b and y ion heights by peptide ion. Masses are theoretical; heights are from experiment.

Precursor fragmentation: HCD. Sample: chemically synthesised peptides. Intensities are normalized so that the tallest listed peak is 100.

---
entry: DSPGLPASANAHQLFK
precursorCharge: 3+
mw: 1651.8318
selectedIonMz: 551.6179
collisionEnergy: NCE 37
peaks:
  - {mz: 147.113, intensity: 34, ion: "y1"}
  - {mz: 203.066, intensity: 16, ion: "b2"}
  - {mz: 204.136, intensity: 3, ion: "y3++"}
  - {mz: 268.166, intensity: 47, ion: "y4++"}
  - {mz: 294.181, intensity: 36, ion: "y2"}
  - {mz: 336.695, intensity: 5, ion: "y5++"}
  - {mz: 357.140, intensity: 13, ion: "b4"}
  - {mz: 372.214, intensity: 3, ion: "y6++"}
  - {mz: 407.265, intensity: 13, ion: "y3"}
  - {mz: 429.235, intensity: 4, ion: "y7++"}
  - {mz: 464.754, intensity: 3, ion: "y8++"}
  - {mz: 470.225, intensity: 4, ion: "b5"}
  - {mz: 508.270, intensity: 18, ion: "y9++"}
  - {mz: 535.324, intensity: 18, ion: "y4"}
  - {mz: 543.788, intensity: 18, ion: "y10++"}
  - {mz: 592.315, intensity: 100, ion: "y11++"}
  - {mz: 648.857, intensity: 5, ion: "y12++"}
  - {mz: 672.383, intensity: 31, ion: "y5"}
  - {mz: 677.367, intensity: 3, ion: "y13++"}
  - {mz: 743.420, intensity: 16, ion: "y6"}
  - {mz: 753.870, intensity: 3, ion: "b15++"}
  - {mz: 857.463, intensity: 25, ion: "y7"}
  - {mz: 928.500, intensity: 19, ion: "y8"}
  - {mz: 1015.532, intensity: 47, ion: "y9"}
  - {mz: 1086.569, intensity: 25, ion: "y10"}
  - {mz: 1183.622, intensity: 22, ion: "y11"}

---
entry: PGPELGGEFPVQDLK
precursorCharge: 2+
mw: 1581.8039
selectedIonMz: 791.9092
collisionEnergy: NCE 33
peaks:
  - {mz: 147.113, intensity: 50, ion: "y1"}
  - {mz: 155.081, intensity: 60, ion: "b2"}
  - {mz: 252.134, intensity: 11, ion: "b3"}
  - {mz: 260.197, intensity: 72, ion: "y2"}
  - {mz: 375.224, intensity: 36, ion: "y3"}
  - {mz: 381.177, intensity: 90, ion: "b4"}
  - {mz: 494.261, intensity: 35, ion: "b5"}
  - {mz: 503.282, intensity: 36, ion: "y4"}
  - {mz: 551.282, intensity: 9, ion: "b6"}
  - {mz: 602.351, intensity: 7, ion: "y5"}
  - {mz: 608.304, intensity: 4, ion: "b7"}
  - {mz: 699.404, intensity: 100, ion: "y6"}
  - {mz: 714.872, intensity: 17, ion: "y13++"}
  - {mz: 737.346, intensity: 29, ion: "b8"}
  - {mz: 743.383, intensity: 3, ion: "y14++"}
  - {mz: 846.472, intensity: 33, ion: "y7"}
  - {mz: 884.415, intensity: 36, ion: "b9"}
  - {mz: 975.515, intensity: 6, ion: "y8"}
  - {mz: 981.468, intensity: 3, ion: "b10"}
  - {mz: 1032.536, intensity: 22, ion: "y9"}
  - {mz: 1080.536, intensity: 9, ion: "b11"}
  - {mz: 1089.557, intensity: 81, ion: "y10"}
  - {mz: 1202.642, intensity: 32, ion: "y11"}
  - {mz: 1208.595, intensity: 3, ion: "b12"}
  - {mz: 1323.622, intensity: 11, ion: "b13"}
  - {mz: 1331.684, intensity: 8, ion: "y12"}
  - {mz: 1428.737, intensity: 2, ion: "y13"}
  - {mz: 1485.758, intensity: 6, ion: "y14"}

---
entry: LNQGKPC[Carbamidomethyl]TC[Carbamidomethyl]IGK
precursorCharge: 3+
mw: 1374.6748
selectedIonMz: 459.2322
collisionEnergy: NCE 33
peaks:
  - {mz: 147.113, intensity: 15, ion: "y1"}
  - {mz: 159.113, intensity: 2, ion: "y3++"}
  - {mz: 204.134, intensity: 31, ion: "y2"}
  - {mz: 228.134, intensity: 15, ion: "b2"}
  - {mz: 317.218, intensity: 9, ion: "y3"}
  - {mz: 356.193, intensity: 1, ion: "b3"}
  - {mz: 418.194, intensity: 25, ion: "y7++"}
  - {mz: 450.224, intensity: 3, ion: "b8++"}
  - {mz: 477.249, intensity: 9, ion: "y4"}
  - {mz: 482.241, intensity: 6, ion: "y8++"}
  - {mz: 510.752, intensity: 11, ion: "y9++"}
  - {mz: 574.781, intensity: 6, ion: "y10++"}
  - {mz: 578.297, intensity: 11, ion: "y5"}
  - {mz: 631.803, intensity: 22, ion: "y11++"}
  - {mz: 738.327, intensity: 8, ion: "y6"}
  - {mz: 835.380, intensity: 100, ion: "y7"}
  - {mz: 963.475, intensity: 3, ion: "y8"}
  - {mz: 1020.497, intensity: 10, ion: "y9"}
  - {mz: 1059.471, intensity: 2, ion: "b9"}

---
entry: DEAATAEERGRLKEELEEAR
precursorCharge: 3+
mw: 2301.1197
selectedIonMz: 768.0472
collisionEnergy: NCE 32
peaks:
  - {mz: 175.119, intensity: 25, ion: "y1"}
  - {mz: 245.077, intensity: 50, ion: "b2"}
  - {mz: 246.156, intensity: 100, ion: "y2"}
  - {mz: 316.114, intensity: 29, ion: "b3"}
  - {mz: 375.199, intensity: 12, ion: "y3"}
  - {mz: 387.151, intensity: 6, ion: "b4"}
  - {mz: 488.199, intensity: 2, ion: "b5"}
  - {mz: 504.241, intensity: 2, ion: "y4"}
  - {mz: 593.776, intensity: 9, ion: "b11++"}
  - {mz: 617.325, intensity: 6, ion: "y5"}
  - {mz: 636.849, intensity: 2, ion: "y10++"}
  - {mz: 650.318, intensity: 1, ion: "b12++"}
  - {mz: 665.360, intensity: 6, ion: "y11++"}
  - {mz: 714.365, intensity: 3, ion: "b13++"}
  - {mz: 743.410, intensity: 7, ion: "y12++"}
  - {mz: 746.368, intensity: 5, ion: "y6"}
  - {mz: 778.887, intensity: 3, ion: "b14++"}
  - {mz: 807.932, intensity: 3, ion: "y13++"}
  - {mz: 843.408, intensity: 4, ion: "b15++"}
  - {mz: 875.411, intensity: 3, ion: "y7"}
  - {mz: 899.950, intensity: 6, ion: "b16++"}
  - {mz: 907.971, intensity: 3, ion: "y15++"}
  - {mz: 958.495, intensity: 3, ion: "y16++"}
  - {mz: 964.471, intensity: 8, ion: "b17++"}
  - {mz: 994.014, intensity: 2, ion: "y17++"}
  - {mz: 1003.505, intensity: 1, ion: "y8"}
  - {mz: 1028.993, intensity: 22, ion: "b18++"}
  - {mz: 1064.511, intensity: 3, ion: "b19++"}

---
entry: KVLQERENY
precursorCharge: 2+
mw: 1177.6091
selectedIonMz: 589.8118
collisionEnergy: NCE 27
peaks:
  - {mz: 182.081, intensity: 2, ion: "y1"}
  - {mz: 228.171, intensity: 7, ion: "b2"}
  - {mz: 296.124, intensity: 1, ion: "y2"}
  - {mz: 341.255, intensity: 5, ion: "b3"}
  - {mz: 442.253, intensity: 1, ion: "b7++"}
  - {mz: 476.230, intensity: 2, ion: "y7++"}
  - {mz: 499.275, intensity: 13, ion: "b8++"}
  - {mz: 598.356, intensity: 2, ion: "b5"}
  - {mz: 710.310, intensity: 13, ion: "y5"}
  - {mz: 754.457, intensity: 1, ion: "b6"}
  - {mz: 838.369, intensity: 26, ion: "y6"}
  - {mz: 883.500, intensity: 2, ion: "b7"}
  - {mz: 951.453, intensity: 100, ion: "y7"}
  - {mz: 1050.521, intensity: 50, ion: "y8"}

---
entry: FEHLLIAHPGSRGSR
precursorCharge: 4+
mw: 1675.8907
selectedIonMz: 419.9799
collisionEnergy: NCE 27
peaks:
  - {mz: 175.119, intensity: 2, ion: "y1"}
  - {mz: 239.465, intensity: 8, ion: "y7+++"}
  - {mz: 277.118, intensity: 4, ion: "b2"}
  - {mz: 285.151, intensity: 6, ion: "y8+++"}
  - {mz: 308.830, intensity: 2, ion: "y9+++"}
  - {mz: 310.167, intensity: 3, ion: "y6++"}
  - {mz: 346.525, intensity: 4, ion: "y10+++"}
  - {mz: 358.694, intensity: 100, ion: "y7++"}
  - {mz: 384.220, intensity: 3, ion: "y11+++"}
  - {mz: 414.177, intensity: 8, ion: "b3"}
  - {mz: 421.914, intensity: 2, ion: "y12+++"}
  - {mz: 427.223, intensity: 13, ion: "y8++"}
  - {mz: 462.742, intensity: 26, ion: "y9++"}
  - {mz: 467.600, intensity: 28, ion: "y13+++"}
  - {mz: 481.266, intensity: 3, ion: "b8++"}
  - {mz: 510.615, intensity: 2, ion: "y14+++"}
  - {mz: 519.284, intensity: 26, ion: "y10++"}
  - {mz: 527.261, intensity: 7, ion: "b4"}
  - {mz: 575.826, intensity: 28, ion: "y11++"}
  - {mz: 632.368, intensity: 15, ion: "y12++"}
  - {mz: 640.345, intensity: 9, ion: "b5"}
  - {mz: 716.380, intensity: 4, ion: "y7"}
  - {mz: 753.429, intensity: 5, ion: "b6"}
  - {mz: 824.466, intensity: 9, ion: "b7"}

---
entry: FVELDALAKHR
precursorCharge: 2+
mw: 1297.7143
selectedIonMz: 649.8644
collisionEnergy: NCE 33
peaks:
  - {mz: 175.119, intensity: 35, ion: "y1"}
  - {mz: 247.144, intensity: 95, ion: "b2"}
  - {mz: 312.178, intensity: 30, ion: "y2"}
  - {mz: 312.701, intensity: 2, ion: "y5++"}
  - {mz: 348.219, intensity: 8, ion: "y6++"}
  - {mz: 376.187, intensity: 53, ion: "b3"}
  - {mz: 405.733, intensity: 10, ion: "y7++"}
  - {mz: 440.273, intensity: 22, ion: "y3"}
  - {mz: 462.275, intensity: 21, ion: "y8++"}
  - {mz: 489.271, intensity: 4, ion: "b4"}
  - {mz: 494.279, intensity: 3, ion: "b9++"}
  - {mz: 511.310, intensity: 49, ion: "y4"}
  - {mz: 526.796, intensity: 43, ion: "y9++"}
  - {mz: 576.330, intensity: 23, ion: "y10++"}
  - {mz: 604.298, intensity: 6, ion: "b5"}
  - {mz: 624.394, intensity: 34, ion: "y5"}
  - {mz: 675.335, intensity: 5, ion: "b6"}
  - {mz: 695.431, intensity: 70, ion: "y6"}
  - {mz: 788.419, intensity: 1, ion: "b7"}
  - {mz: 810.458, intensity: 95, ion: "y7"}
  - {mz: 859.456, intensity: 1, ion: "b8"}
  - {mz: 923.542, intensity: 57, ion: "y8"}
  - {mz: 1052.585, intensity: 100, ion: "y9"}
  - {mz: 1151.653, intensity: 4, ion: "y10"}

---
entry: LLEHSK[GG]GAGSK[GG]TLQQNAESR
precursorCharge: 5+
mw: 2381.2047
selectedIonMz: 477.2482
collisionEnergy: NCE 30
peaks:
  - {mz: 175.119, intensity: 19, ion: "y1"}
  - {mz: 227.175, intensity: 20, ion: "b2"}
  - {mz: 231.619, intensity: 6, ion: "y4++"}
  - {mz: 262.151, intensity: 100, ion: "y2"}
  - {mz: 352.670, intensity: 2, ion: "y6++"}
  - {mz: 391.194, intensity: 96, ion: "y3"}
  - {mz: 411.727, intensity: 8, ion: "b6++"}
  - {mz: 416.699, intensity: 3, ion: "y7++"}
  - {mz: 440.238, intensity: 8, ion: "b7++"}
  - {mz: 446.237, intensity: 3, ion: "b11+++"}
  - {mz: 459.236, intensity: 4, ion: "y11+++"}
  - {mz: 462.231, intensity: 68, ion: "y4"}
  - {mz: 475.756, intensity: 11, ion: "b8++"}
  - {mz: 479.920, intensity: 4, ion: "b12+++"}
  - {mz: 493.277, intensity: 10, ion: "b4"}
  - {mz: 504.267, intensity: 6, ion: "b9++"}
  - {mz: 517.614, intensity: 6, ion: "b13+++"}
  - {mz: 547.783, intensity: 8, ion: "b10++"}
  - {mz: 576.274, intensity: 44, ion: "y5"}
  - {mz: 580.309, intensity: 7, ion: "b5"}
  - {mz: 644.834, intensity: 4, ion: "y10++"}
  - {mz: 668.852, intensity: 6, ion: "b11++"}
  - {mz: 704.332, intensity: 20, ion: "y6"}
  - {mz: 719.376, intensity: 17, ion: "b12++"}
  - {mz: 775.918, intensity: 13, ion: "b13++"}
  - {mz: 822.447, intensity: 6, ion: "b6"}
  - {mz: 832.391, intensity: 5, ion: "y7"}
  - {mz: 839.947, intensity: 7, ion: "b14++"}
  - {mz: 879.468, intensity: 3, ion: "b7"}
  - {mz: 903.977, intensity: 2, ion: "b15++"}
  - {mz: 950.505, intensity: 5, ion: "b8"}
  - {mz: 1007.527, intensity: 3, ion: "b9"}
  - {mz: 1094.559, intensity: 3, ion: "b10"}

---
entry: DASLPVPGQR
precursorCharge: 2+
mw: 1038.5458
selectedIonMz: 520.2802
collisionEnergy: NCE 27
peaks:
  - {mz: 187.071, intensity: 6, ion: "b2"}
  - {mz: 274.103, intensity: 22, ion: "b3"}
  - {mz: 327.190, intensity: 13, ion: "y6++"}
  - {mz: 383.732, intensity: 4, ion: "y7++"}
  - {mz: 387.187, intensity: 4, ion: "b4"}
  - {mz: 457.252, intensity: 18, ion: "y4"}
  - {mz: 484.240, intensity: 1, ion: "b5"}
  - {mz: 556.320, intensity: 2, ion: "y5"}
  - {mz: 653.373, intensity: 100, ion: "y6"}
  - {mz: 766.457, intensity: 3, ion: "y7"}
  - {mz: 853.489, intensity: 3, ion: "y8"}

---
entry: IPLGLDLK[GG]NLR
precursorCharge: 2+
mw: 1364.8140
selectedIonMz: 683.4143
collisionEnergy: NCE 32
peaks:
  - {mz: 175.119, intensity: 8, ion: "y1"}
  - {mz: 211.144, intensity: 30, ion: "b2"}
  - {mz: 288.203, intensity: 3, ion: "y2"}
  - {mz: 324.228, intensity: 3, ion: "b3"}
  - {mz: 381.250, intensity: 9, ion: "b4"}
  - {mz: 402.246, intensity: 7, ion: "y3"}
  - {mz: 493.293, intensity: 1, ion: "y7++"}
  - {mz: 494.334, intensity: 2, ion: "b5"}
  - {mz: 521.804, intensity: 6, ion: "y8++"}
  - {mz: 578.346, intensity: 9, ion: "y9++"}
  - {mz: 609.361, intensity: 6, ion: "b6"}
  - {mz: 626.872, intensity: 100, ion: "y10++"}
  - {mz: 644.384, intensity: 11, ion: "y4"}
  - {mz: 757.468, intensity: 19, ion: "y5"}
  - {mz: 872.495, intensity: 32, ion: "y6"}
  - {mz: 985.579, intensity: 13, ion: "y7"}
  - {mz: 1042.600, intensity: 76, ion: "y8"}
  - {mz: 1078.625, intensity: 2, ion: "b9"}
  - {mz: 1155.684, intensity: 47, ion: "y9"}
  - {mz: 1252.737, intensity: 12, ion: "y10"}

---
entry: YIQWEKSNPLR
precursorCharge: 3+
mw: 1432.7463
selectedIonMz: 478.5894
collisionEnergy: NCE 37
peaks:
  - {mz: 175.119, intensity: 44, ion: "y1"}
  - {mz: 193.132, intensity: 4, ion: "y3++"}
  - {mz: 277.155, intensity: 8, ion: "b2"}
  - {mz: 288.203, intensity: 7, ion: "y2"}
  - {mz: 357.716, intensity: 13, ion: "y6++"}
  - {mz: 385.256, intensity: 55, ion: "y3"}
  - {mz: 405.213, intensity: 3, ion: "b3"}
  - {mz: 422.238, intensity: 3, ion: "y7++"}
  - {mz: 499.299, intensity: 24, ion: "y4"}
  - {mz: 515.277, intensity: 11, ion: "y8++"}
  - {mz: 579.307, intensity: 3, ion: "y9++"}
  - {mz: 586.331, intensity: 100, ion: "y5"}
  - {mz: 635.849, intensity: 1, ion: "y10++"}
  - {mz: 714.426, intensity: 62, ion: "y6"}
  - {mz: 843.468, intensity: 63, ion: "y7"}
  - {mz: 1029.548, intensity: 20, ion: "y8"}

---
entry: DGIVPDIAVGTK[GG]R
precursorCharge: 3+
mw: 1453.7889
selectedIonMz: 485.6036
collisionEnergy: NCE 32
peaks:
  - {mz: 173.056, intensity: 6, ion: "b2"}
  - {mz: 175.119, intensity: 6, ion: "y1"}
  - {mz: 259.656, intensity: 2, ion: "y3++"}
  - {mz: 286.140, intensity: 43, ion: "b3"}
  - {mz: 288.167, intensity: 1, ion: "y4++"}
  - {mz: 337.701, intensity: 4, ion: "y5++"}
  - {mz: 373.219, intensity: 1, ion: "y6++"}
  - {mz: 385.208, intensity: 10, ion: "b4"}
  - {mz: 417.257, intensity: 4, ion: "y2"}
  - {mz: 429.761, intensity: 2, ion: "y7++"}
  - {mz: 518.305, intensity: 12, ion: "y3"}
  - {mz: 535.801, intensity: 38, ion: "y9++"}
  - {mz: 575.326, intensity: 100, ion: "y4"}
  - {mz: 585.336, intensity: 12, ion: "y10++"}
  - {mz: 597.288, intensity: 2, ion: "b6"}
  - {mz: 674.394, intensity: 60, ion: "y5"}
  - {mz: 710.372, intensity: 4, ion: "b7"}
  - {mz: 745.432, intensity: 54, ion: "y6"}
  - {mz: 781.409, intensity: 2, ion: "b8"}
  - {mz: 858.516, intensity: 16, ion: "y7"}
  - {mz: 973.543, intensity: 17, ion: "y8"}
  - {mz: 1070.595, intensity: 5, ion: "y9"}